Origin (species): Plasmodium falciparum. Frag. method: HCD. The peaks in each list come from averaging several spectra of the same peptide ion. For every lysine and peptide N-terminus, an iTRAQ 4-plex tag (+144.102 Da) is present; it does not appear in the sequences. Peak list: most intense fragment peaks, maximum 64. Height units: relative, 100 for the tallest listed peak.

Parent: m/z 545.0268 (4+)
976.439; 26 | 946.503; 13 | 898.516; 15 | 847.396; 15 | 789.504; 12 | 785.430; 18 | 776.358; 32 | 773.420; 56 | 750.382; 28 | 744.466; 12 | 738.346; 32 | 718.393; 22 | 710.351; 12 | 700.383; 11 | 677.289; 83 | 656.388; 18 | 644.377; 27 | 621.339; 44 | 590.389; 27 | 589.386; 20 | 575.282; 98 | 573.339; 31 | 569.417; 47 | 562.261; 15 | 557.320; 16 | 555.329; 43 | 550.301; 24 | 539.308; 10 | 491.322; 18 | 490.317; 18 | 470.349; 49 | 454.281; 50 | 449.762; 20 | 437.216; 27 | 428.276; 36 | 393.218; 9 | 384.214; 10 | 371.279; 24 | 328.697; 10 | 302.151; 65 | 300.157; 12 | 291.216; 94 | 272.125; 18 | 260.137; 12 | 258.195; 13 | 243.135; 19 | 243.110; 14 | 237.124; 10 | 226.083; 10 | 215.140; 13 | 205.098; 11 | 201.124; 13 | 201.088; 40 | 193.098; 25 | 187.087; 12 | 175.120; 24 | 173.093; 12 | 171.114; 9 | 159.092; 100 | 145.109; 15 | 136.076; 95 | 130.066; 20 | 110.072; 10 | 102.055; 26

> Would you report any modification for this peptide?
Nope.

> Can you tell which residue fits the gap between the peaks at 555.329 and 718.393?
Here the gap is 163.064, a match for tyrosine (Y) with its residue mass of 163.063.

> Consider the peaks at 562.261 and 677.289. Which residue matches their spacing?
The residue matching the gap of 115.028 is aspartate (D), residue mass 115.027.

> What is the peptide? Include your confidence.
#1 NTSDDVAEVAEALYTYK (0.99)

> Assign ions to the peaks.
| m/z | ion |
|---|---|
| 291.216 | y1 |
| 454.281 | y2 |
| 555.329 | y3 |
| 718.393 | y4 |
| 562.261 | b4 |
| 677.289 | b5 |
| 776.358 | b6 |
| 847.396 | b7 |
| 976.439 | b8 |
| 700.383 | y4-H2O |
| 272.125 | int AEA |
| 300.157 | int VAE |
| 102.055 | immonium E |
| 136.076 | immonium Y |
| 145.109 | whole tag |

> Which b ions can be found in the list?
b4, b5, b6, b7 and b8.

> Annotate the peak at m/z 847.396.
That's b7 at m/z 847.396, in other words the first 7 residues (NTSDDVA), charge 1+.

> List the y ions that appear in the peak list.
y1, y2, y3 and y4.